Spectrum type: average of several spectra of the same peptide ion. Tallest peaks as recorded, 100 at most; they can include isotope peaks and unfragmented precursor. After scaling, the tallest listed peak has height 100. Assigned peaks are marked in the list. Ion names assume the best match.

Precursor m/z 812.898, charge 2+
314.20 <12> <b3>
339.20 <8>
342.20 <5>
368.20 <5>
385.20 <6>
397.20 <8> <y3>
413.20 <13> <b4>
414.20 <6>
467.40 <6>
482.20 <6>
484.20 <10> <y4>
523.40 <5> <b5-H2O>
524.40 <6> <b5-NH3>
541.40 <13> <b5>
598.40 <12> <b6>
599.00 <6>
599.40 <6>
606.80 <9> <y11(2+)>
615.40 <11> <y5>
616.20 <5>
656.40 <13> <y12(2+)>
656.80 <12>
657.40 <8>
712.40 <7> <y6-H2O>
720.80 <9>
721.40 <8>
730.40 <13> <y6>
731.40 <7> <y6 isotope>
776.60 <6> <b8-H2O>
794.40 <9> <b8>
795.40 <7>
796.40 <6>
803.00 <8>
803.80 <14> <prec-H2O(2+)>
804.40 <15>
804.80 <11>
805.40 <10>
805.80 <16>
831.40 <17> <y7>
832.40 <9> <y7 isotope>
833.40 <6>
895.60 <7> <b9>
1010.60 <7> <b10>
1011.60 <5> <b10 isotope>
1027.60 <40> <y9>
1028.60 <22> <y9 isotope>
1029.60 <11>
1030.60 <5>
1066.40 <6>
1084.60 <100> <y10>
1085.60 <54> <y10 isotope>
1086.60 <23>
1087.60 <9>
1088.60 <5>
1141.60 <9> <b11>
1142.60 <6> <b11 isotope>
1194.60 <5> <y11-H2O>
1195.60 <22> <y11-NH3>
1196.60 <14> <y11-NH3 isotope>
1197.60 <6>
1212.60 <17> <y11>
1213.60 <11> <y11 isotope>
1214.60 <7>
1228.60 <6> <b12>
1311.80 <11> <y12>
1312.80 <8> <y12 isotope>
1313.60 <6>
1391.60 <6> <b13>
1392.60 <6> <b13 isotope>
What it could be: {"ALEVQGPVTDMSYSK": "99%"}
Formula: C70H113N17O25S
Monoisotopic mass: 1623.7814 Da
Share of listed intensity explained: 68%
Backbone bonds with an ion: 10 of 14

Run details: Sample: Danio rerio. Spectra were acquired by CID fragmentation. Low-resolution MS/MS; allow 0.5 m/z on fragment masses.